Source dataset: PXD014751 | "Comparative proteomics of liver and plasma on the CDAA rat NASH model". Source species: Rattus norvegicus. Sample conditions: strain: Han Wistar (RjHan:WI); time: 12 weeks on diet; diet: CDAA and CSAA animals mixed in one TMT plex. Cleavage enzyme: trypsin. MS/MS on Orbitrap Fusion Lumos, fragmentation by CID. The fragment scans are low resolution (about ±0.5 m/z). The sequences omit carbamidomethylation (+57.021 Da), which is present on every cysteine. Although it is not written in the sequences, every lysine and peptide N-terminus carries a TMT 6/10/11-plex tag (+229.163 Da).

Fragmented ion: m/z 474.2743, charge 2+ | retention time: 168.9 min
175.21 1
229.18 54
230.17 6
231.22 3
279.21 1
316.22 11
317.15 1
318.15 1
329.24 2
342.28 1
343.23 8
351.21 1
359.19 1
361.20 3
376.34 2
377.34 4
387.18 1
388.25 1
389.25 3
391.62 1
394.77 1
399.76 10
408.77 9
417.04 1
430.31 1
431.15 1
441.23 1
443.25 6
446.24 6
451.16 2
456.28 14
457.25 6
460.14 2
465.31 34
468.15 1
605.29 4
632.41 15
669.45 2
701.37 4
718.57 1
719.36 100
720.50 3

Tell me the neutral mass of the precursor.
946.534 Da = 2 × (m/z − 1.00728).

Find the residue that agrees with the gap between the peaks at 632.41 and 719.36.
The match is serine (S): gap 86.95, residue mass 87.03.

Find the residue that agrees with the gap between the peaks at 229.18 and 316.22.
Spacing 87.04 -> serine (S), residue mass 87.03.

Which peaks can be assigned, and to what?
229.18 (y2 +PL); 316.22 (y3 +S); 605.29 (y6 +MGT); 343.23 (b1 +I); 632.41 (b4 +MGT); 719.36 (b5 +S); 701.37 (b5-H2O); 446.24 (a2); 456.28 (b2-H2O or y5-H2O); 465.31 (p-H2O++); 720.50 (b5 isotope)

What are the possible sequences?
IMGTSPL
Probability correct: 0.95